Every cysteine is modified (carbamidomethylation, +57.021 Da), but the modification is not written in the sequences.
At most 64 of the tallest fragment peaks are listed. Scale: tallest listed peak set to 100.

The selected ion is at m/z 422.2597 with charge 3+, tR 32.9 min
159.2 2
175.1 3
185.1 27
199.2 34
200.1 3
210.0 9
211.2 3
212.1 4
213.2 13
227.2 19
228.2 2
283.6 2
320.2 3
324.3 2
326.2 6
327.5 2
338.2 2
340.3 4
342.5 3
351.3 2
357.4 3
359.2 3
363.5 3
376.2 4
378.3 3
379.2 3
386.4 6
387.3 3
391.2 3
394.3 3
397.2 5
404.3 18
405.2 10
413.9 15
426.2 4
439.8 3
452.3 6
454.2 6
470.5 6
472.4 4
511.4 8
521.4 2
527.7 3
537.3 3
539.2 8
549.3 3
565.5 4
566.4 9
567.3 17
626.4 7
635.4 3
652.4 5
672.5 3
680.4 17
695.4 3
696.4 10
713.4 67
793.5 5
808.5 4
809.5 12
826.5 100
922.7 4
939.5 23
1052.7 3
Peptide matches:
* VLLILSDNHLK, probability 0.99
Chemical formula: C58H101N15O16
Matched intensity: 60%
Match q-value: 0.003
Order taken from the database: V1-L2, H9-K11
Marked peaks:
| m/z | ion |
|---|---|
| 185.1 | a2 |
| 199.2 | y3^2 |
| 213.2 | b2 |
| 320.2 | b6^2 |
| 326.2 | b3 |
| 357.4 | y6^2 |
| 397.2 | y3 |
| 413.9 | y7^2 |
| 470.5 | y8^2 |
| 511.4 | y4 |
| 626.4 | y5 |
| 695.4 | y6-H2O |
| 696.4 | y6-NH3 |
| 713.4 | y6 |
| 808.5 | y7-H2O |
| 809.5 | y7-NH3 |
| 826.5 | y7 |
| 939.5 | y8 |
| 1052.7 | y9 |

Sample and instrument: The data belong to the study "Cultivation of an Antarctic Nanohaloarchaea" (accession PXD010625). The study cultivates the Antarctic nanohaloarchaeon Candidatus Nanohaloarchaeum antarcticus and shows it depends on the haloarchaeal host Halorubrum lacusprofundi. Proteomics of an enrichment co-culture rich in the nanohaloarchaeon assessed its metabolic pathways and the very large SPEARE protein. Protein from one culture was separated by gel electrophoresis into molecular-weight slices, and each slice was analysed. The sample: run type: fraction series; organism: Candidatus Nanohaloarchaeum antarcticus with Halorubrum lacusprofundi (enrichment co-culture); material: cells (whole cell protein extract); extract: SDS-PAGE gel slice, in-gel trypsin digest; fraction: gel slice 175-315 kDa. Enzyme: trypsin. Spectra were acquired on Orbitrap Fusion Lumos. Low-resolution MS/MS; allow 0.5 m/z on fragment masses.